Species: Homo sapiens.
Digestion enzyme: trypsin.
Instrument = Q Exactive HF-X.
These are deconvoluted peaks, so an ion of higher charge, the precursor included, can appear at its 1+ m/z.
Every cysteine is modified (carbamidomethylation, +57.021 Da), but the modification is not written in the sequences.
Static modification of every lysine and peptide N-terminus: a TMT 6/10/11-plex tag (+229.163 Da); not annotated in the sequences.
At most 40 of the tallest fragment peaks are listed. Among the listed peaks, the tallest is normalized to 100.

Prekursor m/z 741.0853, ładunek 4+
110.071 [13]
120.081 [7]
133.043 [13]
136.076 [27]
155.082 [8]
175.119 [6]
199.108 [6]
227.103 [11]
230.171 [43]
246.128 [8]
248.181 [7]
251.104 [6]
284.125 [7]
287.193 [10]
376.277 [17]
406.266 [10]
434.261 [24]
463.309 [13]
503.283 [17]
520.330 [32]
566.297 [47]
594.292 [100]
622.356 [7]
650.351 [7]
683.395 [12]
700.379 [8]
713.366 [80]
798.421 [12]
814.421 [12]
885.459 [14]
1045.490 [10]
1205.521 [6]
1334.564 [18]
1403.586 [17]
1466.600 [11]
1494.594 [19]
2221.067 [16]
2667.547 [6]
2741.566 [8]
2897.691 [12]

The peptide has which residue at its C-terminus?
Residue: lysine (K).

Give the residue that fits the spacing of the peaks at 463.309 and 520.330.
Taking the difference yields 57.021, in agreement with glycine (G), residue mass 57.021.

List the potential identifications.
WFHNACCECIGPECIDYGSK, near certain

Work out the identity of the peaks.
376.277 y(1), 463.309 y(2), 520.330 y(3), 683.395 y(4), 798.421 y(5), 700.379 b(3), 814.421 b(4), 885.459 b(5), 1045.490 b(6), 1205.521 b(7), 1334.564 b(8), 1494.594 b(9), 1466.600 a(9), 284.125 int. GPE, 110.071 immonium H, 120.081 immonium F, 133.043 immonium C(cam), 136.076 immonium Y, 230.171 tag ion

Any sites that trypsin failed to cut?
There are none.